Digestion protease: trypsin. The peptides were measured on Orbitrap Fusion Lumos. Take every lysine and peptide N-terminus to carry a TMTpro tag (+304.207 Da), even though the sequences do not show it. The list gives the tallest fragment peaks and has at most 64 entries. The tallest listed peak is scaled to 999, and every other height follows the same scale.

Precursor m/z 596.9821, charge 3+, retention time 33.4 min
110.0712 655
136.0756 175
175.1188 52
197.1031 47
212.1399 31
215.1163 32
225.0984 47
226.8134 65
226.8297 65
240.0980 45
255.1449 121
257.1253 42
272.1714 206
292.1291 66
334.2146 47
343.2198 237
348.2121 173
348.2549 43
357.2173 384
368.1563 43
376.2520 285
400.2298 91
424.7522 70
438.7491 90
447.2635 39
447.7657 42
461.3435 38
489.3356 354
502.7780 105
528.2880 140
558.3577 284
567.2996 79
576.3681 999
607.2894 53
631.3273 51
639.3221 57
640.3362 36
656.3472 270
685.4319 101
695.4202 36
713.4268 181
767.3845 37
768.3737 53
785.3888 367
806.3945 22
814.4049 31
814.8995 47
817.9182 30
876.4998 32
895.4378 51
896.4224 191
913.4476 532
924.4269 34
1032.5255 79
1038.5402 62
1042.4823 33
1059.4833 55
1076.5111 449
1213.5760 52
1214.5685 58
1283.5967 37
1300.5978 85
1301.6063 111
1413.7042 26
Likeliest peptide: AISHYQEQQQPR
Confidence: 99%
PTMs: only the fixed ones | Monoisotopic mass: 1787.9239 Da | Precursor error: +0.3 ppm | Explained intensity: 85% | Cleavages seen: 11 of 11 | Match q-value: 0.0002 | Order not shown by the fragments: none
Peak identities:
110.0712 655 imm(H)
136.0756 175 imm(Y)
175.1188 52 y1
197.1031 47 internal-SH-CO
212.1399 31 ?
215.1163 32 ?
225.0984 47 internal-SH
226.8134 65 ?
226.8297 65 ?
240.0980 45 ?
255.1449 121 y2-NH3
257.1253 42 internal-QQ
272.1714 206 y2
292.1291 66 internal-YQ
334.2146 47 ?
343.2198 237 ?
348.2121 173 b4-H2O++
348.2549 43 a1
357.2173 384 b4++
368.1563 43 ?
376.2520 285 b1
400.2298 91 y3
424.7522 70 ?
438.7491 90 b5++
447.2635 39 ?
447.7657 42 ?
461.3435 38 a2
489.3356 354 b2
502.7780 105 b6++
528.2880 140 y4
558.3577 284 b3-H2O
567.2996 79 b7++
576.3681 999 b3
607.2894 53 y9++
631.3273 51 b8++
639.3221 57 y5-NH3
640.3362 36 ?
656.3472 270 y5
685.4319 101 a4
695.4202 36 b4-H2O
713.4268 181 b4
767.3845 37 y6-H2O
768.3737 53 ?
785.3888 367 y6
806.3945 22 ?
814.4049 31 ?
814.8995 47 ?
817.9182 30 ?
876.4998 32 ?
895.4378 51 y7-H2O
896.4224 191 y7-NH3
913.4476 532 y7
924.4269 34 ?
1032.5255 79 ?
1038.5402 62 ?
1042.4823 33 ?
1059.4833 55 y8-NH3
1076.5111 449 y8
1213.5760 52 y9
1214.5685 58 ?
1283.5967 37 ?
1300.5978 85 y10
1301.6063 111 y10 iso1
1413.7042 26 ?